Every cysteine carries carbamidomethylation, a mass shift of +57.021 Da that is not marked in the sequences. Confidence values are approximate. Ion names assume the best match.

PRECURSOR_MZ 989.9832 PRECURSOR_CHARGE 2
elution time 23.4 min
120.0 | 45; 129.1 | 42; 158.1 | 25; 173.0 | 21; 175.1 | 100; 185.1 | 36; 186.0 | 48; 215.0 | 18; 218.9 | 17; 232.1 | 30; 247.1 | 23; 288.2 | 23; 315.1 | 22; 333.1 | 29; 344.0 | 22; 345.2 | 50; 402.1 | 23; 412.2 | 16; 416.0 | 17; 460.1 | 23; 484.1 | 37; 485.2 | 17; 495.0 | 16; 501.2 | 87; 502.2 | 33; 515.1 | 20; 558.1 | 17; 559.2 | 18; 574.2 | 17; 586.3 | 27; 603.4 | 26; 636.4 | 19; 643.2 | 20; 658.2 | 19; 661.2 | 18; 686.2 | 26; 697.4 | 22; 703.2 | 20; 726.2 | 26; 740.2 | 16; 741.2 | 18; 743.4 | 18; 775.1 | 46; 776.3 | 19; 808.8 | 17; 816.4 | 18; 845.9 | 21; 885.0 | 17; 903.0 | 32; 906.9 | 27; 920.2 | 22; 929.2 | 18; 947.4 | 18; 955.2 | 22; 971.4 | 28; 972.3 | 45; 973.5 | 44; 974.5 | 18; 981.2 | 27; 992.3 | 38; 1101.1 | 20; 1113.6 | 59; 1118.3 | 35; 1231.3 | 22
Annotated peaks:
imm F	120.0
a2 or y1-NH3	158.1
y1	175.1
b2	186.0
y2-NH3	215.0
y2	232.1
b3-H2O	315.1
b3	333.1
y3	345.2
b4-H2O	402.1
y4	460.1
b6-H2O or y6-H2O	643.2
y6 or b6	661.2
y7	775.1
y7 isotope	776.3
b9-H2O	971.4
parent-H2O^2	981.2
y10	1118.3
Interpretation: NAFSLQSLQSQNNSDLGR
Reliability: 99%
Chemical formula: C81H131N27O31
Calculated monoisotopic mass: 1977.9504 Da
Mass error: +0.7 ppm
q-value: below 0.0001
Protein: RING finger protein unkempt (unk, Q86B79)
Position in protein: 445-462
Species: Drosophila melanogaster
Neutral mass: 1977.952 Da

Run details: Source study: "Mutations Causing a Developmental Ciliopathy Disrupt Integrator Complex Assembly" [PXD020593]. Species listed for the study: Drosophila melanogaster and Homo sapiens. Experimental condition: strain: S2. Proteolytic enzyme: trypsin. The spectra were recorded on Orbitrap Fusion. Fragment tolerance: 0.5 m/z.